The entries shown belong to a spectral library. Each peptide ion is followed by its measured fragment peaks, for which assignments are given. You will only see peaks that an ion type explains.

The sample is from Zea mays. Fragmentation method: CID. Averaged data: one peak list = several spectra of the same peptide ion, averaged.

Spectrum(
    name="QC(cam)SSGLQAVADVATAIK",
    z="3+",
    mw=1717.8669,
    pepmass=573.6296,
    mz=np.array([958.543,887.506,832.351,815.328,814.336,788.440,761.314,744.289,743.301,717.403,633.256,616.235,615.247,605.263,602.379,520.173,503.310,503.149,502.162,432.275]),
    y=np.array([20.3,28.4,27.4,13.8,7.9,100.0,18.1,8.3,8.7,50.8,34.6,10.2,15.3,12.5,18.7,38.3,17.7,12.4,16.9,10.4]),
    label=["y10","y9","b8","b8-17","b8-18","y8","b7","b7-17","b7-18","y7","b6","b6-17","b6-18","a6","y6","b5","y5","b5-17","b5-18","y4"]
)
Certainty: firm